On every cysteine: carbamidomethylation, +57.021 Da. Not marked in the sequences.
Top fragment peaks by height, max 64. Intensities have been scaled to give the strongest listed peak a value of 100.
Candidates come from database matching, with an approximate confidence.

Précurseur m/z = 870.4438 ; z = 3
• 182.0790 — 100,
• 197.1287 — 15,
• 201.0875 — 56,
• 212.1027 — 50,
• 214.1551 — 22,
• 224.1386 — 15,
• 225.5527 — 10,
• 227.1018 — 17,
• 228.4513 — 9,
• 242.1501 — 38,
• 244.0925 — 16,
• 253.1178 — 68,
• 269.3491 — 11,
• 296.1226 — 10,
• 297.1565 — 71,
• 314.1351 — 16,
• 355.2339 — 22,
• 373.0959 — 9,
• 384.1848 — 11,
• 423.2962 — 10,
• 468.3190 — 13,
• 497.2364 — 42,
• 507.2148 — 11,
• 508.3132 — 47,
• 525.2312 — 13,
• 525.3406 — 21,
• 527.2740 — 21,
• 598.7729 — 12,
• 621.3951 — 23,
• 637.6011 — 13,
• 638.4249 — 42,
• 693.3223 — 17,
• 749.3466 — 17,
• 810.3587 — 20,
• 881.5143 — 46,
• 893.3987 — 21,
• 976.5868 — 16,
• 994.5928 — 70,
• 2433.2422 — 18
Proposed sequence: QILLGIQDLLNDPNPESPAQAEAY - fairly confident
PTMs: none
Error: +2.9 ppm
Intensity explained: 81%
Cleavages seen: 10 of 23
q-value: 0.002
Taxon: Sordaria macrospora
Neutral mass: 2608.310 Da
Peptide ends: one end was not made by the enzyme
Order not fixed by the main ion series: Q1-I2, Q7-D8, L10-S17, P18-E22
Assignments:
- y1, 182.0790
- y2, 253.1178
- y7, 749.3466
- b2, 242.1501
- b3, 355.2339
- b4, 468.3190
- b5, 525.3406
- b6, 638.4249
- b8, 881.5143
- b9, 994.5928
- b2-H2O, 224.1386
- b5-NH3, 508.3132
- b6-NH3, 621.3951
- b9-H2O, 976.5868
- a2, 214.1551
- int AE, 201.0875
- int PN, 212.1027
- int PE, 227.1018
- int QD, 244.0925
- int PES-H2O, 296.1226
- int PAQ, 297.1565
- int PES, 314.1351
- int SPAQ, 384.1848
- int PAQAE, 497.2364
- int PNPES, 525.2312

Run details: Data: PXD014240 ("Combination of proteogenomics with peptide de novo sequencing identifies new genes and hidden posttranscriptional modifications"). The sample material stems from Sordaria macrospora. Experimental condition: strain: R19027 (wild type); genotype: wild type; genome: PRJNA391581; material: mycelium; time: 7 days; medium: BMM liquid medium; method: trypsin digestion, pH 8. Enzyme: trypsin.